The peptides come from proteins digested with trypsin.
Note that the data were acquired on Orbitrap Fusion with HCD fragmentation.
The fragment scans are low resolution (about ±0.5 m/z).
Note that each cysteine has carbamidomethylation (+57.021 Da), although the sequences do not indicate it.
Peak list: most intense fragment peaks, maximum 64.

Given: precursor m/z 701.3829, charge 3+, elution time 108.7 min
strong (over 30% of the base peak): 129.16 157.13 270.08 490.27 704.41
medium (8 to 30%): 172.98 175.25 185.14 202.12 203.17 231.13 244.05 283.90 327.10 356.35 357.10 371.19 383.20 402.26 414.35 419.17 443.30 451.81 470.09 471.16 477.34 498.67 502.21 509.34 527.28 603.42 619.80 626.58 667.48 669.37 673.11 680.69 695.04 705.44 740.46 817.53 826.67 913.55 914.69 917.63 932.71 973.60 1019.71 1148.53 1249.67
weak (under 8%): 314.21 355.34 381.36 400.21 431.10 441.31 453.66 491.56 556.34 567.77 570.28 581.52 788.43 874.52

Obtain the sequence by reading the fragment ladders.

The precursor m/z of 701.3829 at charge 3+ translates to a neutral mass of 2101.127 Da.

y ions, from the C-terminus, starting at water plus a proton (19.018):
y(n) 419.17: +400.15 = a stretch of undetermined residues
y(n) 490.27: +71.10 = A
y(n) 603.42: +113.15 = L/I
y(n) 704.41: +100.99 = T
y(n) 817.53: +113.12 = L/I
y(n) 932.71: +115.18 = D
y(n) 1019.71: +87.00 = S
y(n) 1148.53: +128.82 = E
y(n) 1249.67: +101.14 = T
From the final y ion to the whole peptide (MH+): 852.46 = a stretch of undetermined residues

b series, read from the N-terminus, starting from a proton (1.007):
b(n) 157.13: +156.12 = a gap (could be R, or G + V, in either order)
b(n) 270.08: +112.95 = L/I
b(n) 383.20: +113.12 = L/I
b(n) 527.28: +144.08 = a gap (could be G + S, in either order)
b(n) 626.58: +99.30 = V
b(n) 740.46: +113.88 = maybe N, or G + G

b 740.46 plus y 1249.67 differs from the neutral mass plus two protons by 113.01 = L/I

Reading, N- to C-terminus: [gap 156.12]LL[gap 144.08]V[gap 113.88]LTESDLTLA[gap 400.15] (unresolved stretches are given as masses). Leu and Ile weigh the same, so both are written L.

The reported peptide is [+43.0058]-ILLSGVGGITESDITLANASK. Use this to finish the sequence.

- [+43.0058]-I: calculated 156.090, observed 156.12
- SG: calculated 144.053, observed 144.08
- GG: calculated 114.043, observed 113.88
- NASK: calculated 400.207, observed 400.15
The peptide's calculated mass is 2101.127 Da.

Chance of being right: 90%
Ions assigned: 129.16 [a1 or y1-18], 157.13 [b1], 270.08 [b2], 355.34 [a3], 383.20 [b3], 402.26 [y4-17], 419.17 [y4], 490.27 [y5], 509.34 [b5-18], 527.28 [b5], 603.42 [y6], 626.58 [b6], 704.41 [y7], 705.44 [y7 isotope], 740.46 [b8], 788.43 [y16^2], 817.53 [y8], 932.71 [y9], 973.60 [y20^2], 1019.71 [y10], 1148.53 [y11], 1249.67 [y12]